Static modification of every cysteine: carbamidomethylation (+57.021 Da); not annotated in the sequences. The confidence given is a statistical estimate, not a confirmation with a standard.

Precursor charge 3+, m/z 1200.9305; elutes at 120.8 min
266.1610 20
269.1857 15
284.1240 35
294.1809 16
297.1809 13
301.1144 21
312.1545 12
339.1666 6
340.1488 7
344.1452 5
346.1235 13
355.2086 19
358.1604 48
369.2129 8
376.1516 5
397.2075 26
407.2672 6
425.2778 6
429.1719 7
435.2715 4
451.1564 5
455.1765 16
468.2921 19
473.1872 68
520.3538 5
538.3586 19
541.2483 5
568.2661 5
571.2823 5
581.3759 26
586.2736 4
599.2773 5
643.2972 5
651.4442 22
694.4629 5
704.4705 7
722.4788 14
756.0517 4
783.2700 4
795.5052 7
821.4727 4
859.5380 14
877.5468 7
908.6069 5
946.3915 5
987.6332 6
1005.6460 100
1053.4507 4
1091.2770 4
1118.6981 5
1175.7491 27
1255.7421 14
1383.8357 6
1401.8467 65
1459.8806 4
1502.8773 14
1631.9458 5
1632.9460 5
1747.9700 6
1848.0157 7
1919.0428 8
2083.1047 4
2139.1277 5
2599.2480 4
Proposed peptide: DLEDIGAGDQGIMFGYATDETPEGLPLTILLAHK
Estimated confidence: firm, 99%
Modified residues: none | Bonds covered: 17 of 33 | From protein: S-adenosylmethionine synthase 1 (SAM1, P10659) | Organism: Saccharomyces cerevisiae
Ions assigned: 266.1610 is y2-H2O; 284.1240 is internal PEG; 301.1144 is internal GDQ; 340.1488 is b3-H2O; 346.1235 is internal TDE; 355.2086 is y3; 358.1604 is b3; 397.2075 is internal PEGL; 425.2778 is internal LPLT; 435.2715 is internal LLAH; 455.1765 is b4-H2O; 468.2921 is y4; 473.1872 is b4; 538.3586 is internal PLTIL; 568.2661 is b5-H2O; 581.3759 is y5; 586.2736 is b5; 643.2972 is b6; 651.4442 is internal PLTILL; 694.4629 is y6; 795.5052 is y7; 987.6332 is y9-H2O; 1005.6460 is y9; 1053.4507 is b11-H2O; 1175.7491 is y11; 1383.8357 is y13-H2O; 1401.8467 is y13; 1502.8773 is y14; 1631.9458 is y15; 1632.9460 is y15 M+1; 1848.0157 is y17; 1919.0428 is y18; 2139.1277 is y20

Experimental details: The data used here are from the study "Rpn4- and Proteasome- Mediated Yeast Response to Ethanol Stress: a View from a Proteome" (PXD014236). The sample is from Saccharomyces cerevisiae. Digestion protease: trypsin. Recorded on Q Exactive HF.